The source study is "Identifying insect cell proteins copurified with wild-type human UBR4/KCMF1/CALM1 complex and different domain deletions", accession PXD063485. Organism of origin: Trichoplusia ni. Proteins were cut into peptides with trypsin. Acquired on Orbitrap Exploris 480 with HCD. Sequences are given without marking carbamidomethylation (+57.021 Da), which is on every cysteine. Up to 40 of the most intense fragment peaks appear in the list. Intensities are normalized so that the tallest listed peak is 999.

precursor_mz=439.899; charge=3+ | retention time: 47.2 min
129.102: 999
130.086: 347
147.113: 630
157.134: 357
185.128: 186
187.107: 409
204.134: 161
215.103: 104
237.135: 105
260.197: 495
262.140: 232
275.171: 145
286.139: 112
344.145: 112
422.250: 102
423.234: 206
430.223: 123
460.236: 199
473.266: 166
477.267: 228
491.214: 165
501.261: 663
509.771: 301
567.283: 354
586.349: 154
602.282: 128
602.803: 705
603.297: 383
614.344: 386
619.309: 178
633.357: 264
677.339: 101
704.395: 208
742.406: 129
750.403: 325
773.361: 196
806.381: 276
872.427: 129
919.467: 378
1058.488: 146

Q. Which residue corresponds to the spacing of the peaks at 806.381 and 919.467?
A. The two peaks differ by 113.086; this matches leucine or isoleucine (L/I), residue mass 113.084.

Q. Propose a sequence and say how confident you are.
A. IADVIERCVDK
Confidence: 99%

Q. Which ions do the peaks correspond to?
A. 147.11 (y1); 262.14 (y2); 677.34 (y5); 806.38 (y6); 919.47 (y7); 460.24 (y7++); 509.77 (y8++); 567.28 (y9++); 602.80 (y10++); 185.13 (b2); 129.10 (y1-H2O); 130.09 (y1-NH3); 501.26 (y8-NH3++); 157.13 (a2); 187.11 (int. DV-CO); 215.10 (int. DV); 286.14 (int. ADV)

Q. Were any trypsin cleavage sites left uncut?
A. The missed-cleavage count is 1, with no cut after R7.

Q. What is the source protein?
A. DNA replication licensing factor MCM7 (LOC113492876, A0A7E5VDN0), residues 677 to 687.